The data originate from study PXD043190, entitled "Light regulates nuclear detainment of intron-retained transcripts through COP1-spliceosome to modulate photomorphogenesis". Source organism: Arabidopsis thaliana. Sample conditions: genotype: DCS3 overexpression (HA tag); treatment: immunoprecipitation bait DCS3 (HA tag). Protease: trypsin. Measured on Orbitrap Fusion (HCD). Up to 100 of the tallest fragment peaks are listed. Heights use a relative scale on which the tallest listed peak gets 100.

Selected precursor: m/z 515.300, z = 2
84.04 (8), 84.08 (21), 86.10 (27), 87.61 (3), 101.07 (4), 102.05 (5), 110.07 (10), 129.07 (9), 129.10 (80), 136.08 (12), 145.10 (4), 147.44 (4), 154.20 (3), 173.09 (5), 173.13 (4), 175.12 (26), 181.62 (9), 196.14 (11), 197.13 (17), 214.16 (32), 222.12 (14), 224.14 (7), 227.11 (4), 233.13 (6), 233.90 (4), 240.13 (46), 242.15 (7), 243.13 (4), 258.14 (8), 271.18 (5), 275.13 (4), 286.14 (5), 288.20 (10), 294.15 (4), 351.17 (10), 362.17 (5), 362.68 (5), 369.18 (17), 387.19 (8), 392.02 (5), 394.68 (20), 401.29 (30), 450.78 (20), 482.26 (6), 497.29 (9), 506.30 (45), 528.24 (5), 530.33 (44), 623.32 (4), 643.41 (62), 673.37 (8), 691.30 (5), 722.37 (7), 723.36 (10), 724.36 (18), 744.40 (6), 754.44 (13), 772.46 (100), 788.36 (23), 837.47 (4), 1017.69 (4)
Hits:
#1 EKELEILR - weak
#2 KEELEILR - very weak
Observed mass: 1028.585 Da
Peak annotations under the best match: 175.12 (y1); 288.20 (y2); 401.29 (y3); 530.33 (y4); 643.41 (y5); 772.46 (y6); 450.78 (y7++); 258.14 (b2); 387.19 (b3); 271.18 (y2-NH3); 754.44 (y6-H2O); 240.13 (b2-H2O); 369.18 (b3-H2O); 482.26 (b4-H2O); 837.47 (b7-H2O); 102.05 (a1); 506.30 (precursor-H2O++); 243.13 (int. EL); 84.04 (immonium E-H2O); 84.08 (immonium K-NH3); 86.10 (immonium L/I)